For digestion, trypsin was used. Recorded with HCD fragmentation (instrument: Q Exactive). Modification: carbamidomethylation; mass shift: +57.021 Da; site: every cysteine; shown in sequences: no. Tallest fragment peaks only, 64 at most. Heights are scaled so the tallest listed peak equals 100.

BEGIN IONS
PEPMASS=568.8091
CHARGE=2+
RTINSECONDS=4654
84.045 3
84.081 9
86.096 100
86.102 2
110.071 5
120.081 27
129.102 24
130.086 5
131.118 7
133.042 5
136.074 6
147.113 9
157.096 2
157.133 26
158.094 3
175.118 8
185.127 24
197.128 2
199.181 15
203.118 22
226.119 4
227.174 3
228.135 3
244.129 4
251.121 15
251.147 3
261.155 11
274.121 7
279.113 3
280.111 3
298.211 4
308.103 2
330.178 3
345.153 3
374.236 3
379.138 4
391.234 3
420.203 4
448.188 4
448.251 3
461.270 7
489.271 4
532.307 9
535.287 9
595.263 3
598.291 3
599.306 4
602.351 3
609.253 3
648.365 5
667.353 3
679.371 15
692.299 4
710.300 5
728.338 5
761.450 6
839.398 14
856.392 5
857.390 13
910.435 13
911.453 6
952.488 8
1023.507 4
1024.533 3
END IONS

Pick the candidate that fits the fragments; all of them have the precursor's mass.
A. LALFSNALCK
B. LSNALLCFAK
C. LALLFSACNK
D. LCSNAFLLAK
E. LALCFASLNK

Candidate E. Matched b and y ions by option: 7 for A, 1 for B, 7 for C, 2 for D and 11 for E.

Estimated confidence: 99%
Assigned peaks: 147.113: y1, 261.155: y2, 374.236: y3, 461.270: y4, 532.307: y5, 679.371: y6, 839.398: y7, 420.203: y7++, 952.488: y8, 1023.507: y9, 185.127: b2, 298.211: b3, 129.102: y1-H2O, 130.086: y1-NH3, 244.129: y2-NH3, 157.133: a2, 228.135: int LN, 274.121: int LC, 280.111: int CF-CO, 308.103: int CF, 379.138: int CFA, 84.081: Imm-K-NH3, 86.096: Imm-L/I, 120.081: Imm-F, 133.042: Imm-C(cam)